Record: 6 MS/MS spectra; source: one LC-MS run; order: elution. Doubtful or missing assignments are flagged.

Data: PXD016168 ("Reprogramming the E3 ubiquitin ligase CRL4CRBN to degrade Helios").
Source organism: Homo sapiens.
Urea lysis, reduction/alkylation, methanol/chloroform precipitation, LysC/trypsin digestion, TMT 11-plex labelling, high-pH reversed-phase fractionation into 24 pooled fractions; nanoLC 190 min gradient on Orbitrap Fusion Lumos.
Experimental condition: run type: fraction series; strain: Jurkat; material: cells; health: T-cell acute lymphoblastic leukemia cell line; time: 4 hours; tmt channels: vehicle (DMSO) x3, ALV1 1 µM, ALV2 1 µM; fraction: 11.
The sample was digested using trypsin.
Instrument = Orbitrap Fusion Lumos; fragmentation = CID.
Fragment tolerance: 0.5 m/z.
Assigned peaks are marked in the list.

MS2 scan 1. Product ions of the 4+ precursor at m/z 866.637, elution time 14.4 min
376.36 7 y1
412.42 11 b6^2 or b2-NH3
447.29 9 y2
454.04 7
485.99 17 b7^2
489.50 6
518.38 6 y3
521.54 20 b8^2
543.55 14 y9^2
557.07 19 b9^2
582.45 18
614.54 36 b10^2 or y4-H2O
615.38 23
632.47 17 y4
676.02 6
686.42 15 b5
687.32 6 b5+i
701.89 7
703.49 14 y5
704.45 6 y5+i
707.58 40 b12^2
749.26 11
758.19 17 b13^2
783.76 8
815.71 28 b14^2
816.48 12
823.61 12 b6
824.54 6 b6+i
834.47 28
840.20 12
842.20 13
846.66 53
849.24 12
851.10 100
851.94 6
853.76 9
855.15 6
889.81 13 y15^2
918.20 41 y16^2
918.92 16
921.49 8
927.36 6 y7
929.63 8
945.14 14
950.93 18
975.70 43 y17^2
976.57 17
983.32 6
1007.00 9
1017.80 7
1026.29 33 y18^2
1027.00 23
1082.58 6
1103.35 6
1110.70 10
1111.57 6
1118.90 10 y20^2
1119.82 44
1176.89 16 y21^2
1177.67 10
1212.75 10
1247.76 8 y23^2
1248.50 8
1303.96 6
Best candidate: (tmt)-QAGEAHM(ox)AADGETN(deam)GSC(cam)ENSDASSHANAAK(tmt), possible, 55%; alternatively (tmt)-QAGEAHM(ox)AADGETNGSC(cam)EN(deam)SDASSHANAAK(tmt), unlikely, 30%

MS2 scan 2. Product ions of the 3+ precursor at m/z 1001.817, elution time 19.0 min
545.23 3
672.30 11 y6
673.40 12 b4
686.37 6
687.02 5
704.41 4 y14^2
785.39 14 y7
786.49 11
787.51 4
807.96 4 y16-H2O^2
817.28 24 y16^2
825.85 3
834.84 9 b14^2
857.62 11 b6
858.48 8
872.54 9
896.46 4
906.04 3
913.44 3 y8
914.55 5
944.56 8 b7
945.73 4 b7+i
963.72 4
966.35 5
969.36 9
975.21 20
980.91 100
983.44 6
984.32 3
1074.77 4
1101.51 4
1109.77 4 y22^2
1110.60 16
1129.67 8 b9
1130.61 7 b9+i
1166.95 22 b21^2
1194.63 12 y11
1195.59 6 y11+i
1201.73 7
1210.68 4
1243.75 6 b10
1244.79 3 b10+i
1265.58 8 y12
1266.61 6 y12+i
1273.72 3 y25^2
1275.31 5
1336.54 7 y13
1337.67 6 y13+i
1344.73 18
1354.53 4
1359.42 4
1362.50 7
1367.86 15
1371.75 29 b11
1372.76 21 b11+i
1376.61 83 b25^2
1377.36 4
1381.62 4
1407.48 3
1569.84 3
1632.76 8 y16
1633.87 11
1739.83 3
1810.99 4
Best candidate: (tmt)-NNSQIASGQNQPQAAAGSHQLSM(ox)GQPH, confident, 99%

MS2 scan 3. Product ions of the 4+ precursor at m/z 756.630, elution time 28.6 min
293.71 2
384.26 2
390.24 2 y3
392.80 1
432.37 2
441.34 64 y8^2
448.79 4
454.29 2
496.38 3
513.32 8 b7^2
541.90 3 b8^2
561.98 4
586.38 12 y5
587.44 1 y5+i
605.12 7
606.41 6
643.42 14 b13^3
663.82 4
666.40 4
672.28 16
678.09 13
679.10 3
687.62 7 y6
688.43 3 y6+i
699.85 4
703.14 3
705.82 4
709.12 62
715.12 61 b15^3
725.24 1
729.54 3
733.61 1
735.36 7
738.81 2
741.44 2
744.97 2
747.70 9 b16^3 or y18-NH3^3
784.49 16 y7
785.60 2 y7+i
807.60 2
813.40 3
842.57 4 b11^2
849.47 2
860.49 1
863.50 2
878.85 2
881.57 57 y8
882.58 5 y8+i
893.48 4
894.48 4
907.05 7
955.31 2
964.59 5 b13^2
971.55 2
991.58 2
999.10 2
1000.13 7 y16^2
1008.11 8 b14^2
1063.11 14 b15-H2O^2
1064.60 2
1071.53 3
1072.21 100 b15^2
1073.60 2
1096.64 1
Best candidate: (tmt)-SHLAEEEGEDK(tmt)EDSQPPTPVSQR, confident, 99%

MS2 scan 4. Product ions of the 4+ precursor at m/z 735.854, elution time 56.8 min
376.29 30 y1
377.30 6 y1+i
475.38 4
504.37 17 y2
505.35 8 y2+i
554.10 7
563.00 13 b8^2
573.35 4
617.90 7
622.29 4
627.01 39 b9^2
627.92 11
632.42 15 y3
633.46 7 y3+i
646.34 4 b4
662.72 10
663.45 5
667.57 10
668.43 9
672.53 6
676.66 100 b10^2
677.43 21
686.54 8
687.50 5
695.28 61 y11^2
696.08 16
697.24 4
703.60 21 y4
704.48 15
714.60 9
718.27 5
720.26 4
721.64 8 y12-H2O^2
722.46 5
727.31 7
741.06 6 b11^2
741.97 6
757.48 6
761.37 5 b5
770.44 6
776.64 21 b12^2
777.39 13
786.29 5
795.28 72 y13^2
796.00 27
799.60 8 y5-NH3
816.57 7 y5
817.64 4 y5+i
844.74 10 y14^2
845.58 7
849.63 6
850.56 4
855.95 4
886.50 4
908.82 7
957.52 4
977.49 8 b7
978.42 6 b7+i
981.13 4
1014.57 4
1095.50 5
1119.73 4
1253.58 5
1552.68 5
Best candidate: (tmt)-DDGEDSEM(ox)QVEAPSDSSVIAQQK(tmt) as its M+1 isotope, probable, 90%; alternatively (tmt)-DDGEDSEM(ox)Q(deam)VEAPSDSSVIAQQK(tmt), unlikely, 5%

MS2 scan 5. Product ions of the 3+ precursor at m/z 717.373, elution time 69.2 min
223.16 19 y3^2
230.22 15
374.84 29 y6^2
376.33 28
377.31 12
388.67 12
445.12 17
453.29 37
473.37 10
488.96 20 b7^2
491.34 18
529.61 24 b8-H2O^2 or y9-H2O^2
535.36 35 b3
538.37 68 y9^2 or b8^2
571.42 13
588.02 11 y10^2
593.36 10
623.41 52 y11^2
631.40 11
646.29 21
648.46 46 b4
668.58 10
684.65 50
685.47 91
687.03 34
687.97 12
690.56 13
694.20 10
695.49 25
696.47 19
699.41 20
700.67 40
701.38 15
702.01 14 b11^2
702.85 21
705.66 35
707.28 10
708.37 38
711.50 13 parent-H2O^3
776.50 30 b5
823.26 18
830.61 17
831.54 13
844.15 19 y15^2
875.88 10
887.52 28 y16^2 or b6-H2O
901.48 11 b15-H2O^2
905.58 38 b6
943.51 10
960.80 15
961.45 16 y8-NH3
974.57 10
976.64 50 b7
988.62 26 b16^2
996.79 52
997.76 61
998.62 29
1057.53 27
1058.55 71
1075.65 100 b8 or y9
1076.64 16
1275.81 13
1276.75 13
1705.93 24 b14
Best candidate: (tmt)-FSALQQ(deam)AVPTESTDNRR, confident, 98%

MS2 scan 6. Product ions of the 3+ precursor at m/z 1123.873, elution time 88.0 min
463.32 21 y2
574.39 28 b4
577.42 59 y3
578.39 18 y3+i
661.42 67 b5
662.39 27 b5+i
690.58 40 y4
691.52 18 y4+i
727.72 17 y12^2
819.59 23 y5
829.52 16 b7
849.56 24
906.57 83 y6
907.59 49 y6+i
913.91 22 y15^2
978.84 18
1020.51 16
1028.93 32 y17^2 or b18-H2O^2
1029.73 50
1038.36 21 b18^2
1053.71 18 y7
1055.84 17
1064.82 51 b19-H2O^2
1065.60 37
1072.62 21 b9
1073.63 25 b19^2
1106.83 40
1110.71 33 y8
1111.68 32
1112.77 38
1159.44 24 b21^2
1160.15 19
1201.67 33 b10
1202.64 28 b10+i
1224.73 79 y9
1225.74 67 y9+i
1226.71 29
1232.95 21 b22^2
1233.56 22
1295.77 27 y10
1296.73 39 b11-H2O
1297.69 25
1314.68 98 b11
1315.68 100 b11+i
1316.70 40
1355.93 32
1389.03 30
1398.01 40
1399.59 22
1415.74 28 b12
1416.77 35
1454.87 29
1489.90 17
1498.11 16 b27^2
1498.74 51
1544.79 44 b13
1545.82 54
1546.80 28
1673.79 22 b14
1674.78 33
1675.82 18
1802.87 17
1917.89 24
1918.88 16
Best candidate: (tmt)-GESASPANEEITEEQN(deam)GTANGFSEINSK(tmt), possible, 55%; alternatively (tmt)-GESASPANEEITEEQNGTAN(deam)GFSEINSK(tmt), unlikely, 15%; alternatively (tmt)-GESASPANEEITEEQ(deam)NGTANGFSEINSK(tmt), unlikely, 10%